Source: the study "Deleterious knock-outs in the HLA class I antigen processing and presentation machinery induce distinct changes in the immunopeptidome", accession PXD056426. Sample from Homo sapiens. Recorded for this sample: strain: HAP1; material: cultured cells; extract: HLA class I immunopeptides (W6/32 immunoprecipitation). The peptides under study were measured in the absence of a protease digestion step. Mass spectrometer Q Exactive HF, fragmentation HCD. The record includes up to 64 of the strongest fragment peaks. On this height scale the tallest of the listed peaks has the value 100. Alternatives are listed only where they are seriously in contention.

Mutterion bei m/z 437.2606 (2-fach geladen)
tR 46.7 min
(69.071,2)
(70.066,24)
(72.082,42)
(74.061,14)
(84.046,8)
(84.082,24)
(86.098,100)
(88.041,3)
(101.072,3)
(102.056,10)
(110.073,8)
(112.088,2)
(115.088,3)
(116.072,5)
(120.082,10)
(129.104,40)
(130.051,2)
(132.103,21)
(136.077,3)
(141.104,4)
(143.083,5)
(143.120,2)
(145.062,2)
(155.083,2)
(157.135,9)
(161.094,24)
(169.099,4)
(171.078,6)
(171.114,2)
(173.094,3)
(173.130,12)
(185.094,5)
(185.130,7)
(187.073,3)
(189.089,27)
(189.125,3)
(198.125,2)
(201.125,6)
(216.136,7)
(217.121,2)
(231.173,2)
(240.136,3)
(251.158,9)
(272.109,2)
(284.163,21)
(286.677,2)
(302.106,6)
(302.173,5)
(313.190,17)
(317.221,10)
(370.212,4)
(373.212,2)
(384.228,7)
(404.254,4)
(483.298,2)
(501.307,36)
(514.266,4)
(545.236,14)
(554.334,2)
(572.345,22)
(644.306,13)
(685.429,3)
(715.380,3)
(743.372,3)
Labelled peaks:
m/z 132.103: y1 +L
m/z 189.125: y2 +G
m/z 317.221: y3 +K
m/z 404.254: y4 +S
m/z 501.307: y5 +P
m/z 251.158: y5++
m/z 572.345: y6 +A
m/z 286.677: y6++
m/z 685.429: y7 +I
m/z 189.089: b2 +TS
m/z 302.173: b3 +I
m/z 373.212: b4 +A
m/z 171.114: y2-H2O
m/z 483.298: y5-H2O
m/z 554.334: y6-H2O
m/z 171.078: b2-H2O
m/z 284.163: b3-H2O
m/z 74.061: a1
m/z 161.094: a2
m/z 141.104: int AP-CO
m/z 157.135: int IA-CO
m/z 169.099: int AP
m/z 173.130: int SI-CO
m/z 185.094: int PS
m/z 185.130: int IA
m/z 198.125: int SK-H2O
m/z 201.125: int SI
m/z 216.136: int SK
m/z 313.190: int PSK
m/z 370.212: int PSKG
m/z 384.228: int APSK
m/z 70.066: imm(P)
m/z 84.082: imm(K-NH3)
m/z 86.098: imm(L/I)
Interpretation: TSIAPSKGL, 0.99
Modified residues: none; Source protein: Ubiquitin carboxyl-terminal hydrolase 54 (USP54, Q70EL1); Organism: Homo sapiens; Measured neutral mass: 872.507 Da; Order not fixed by the main ion series: T1-S2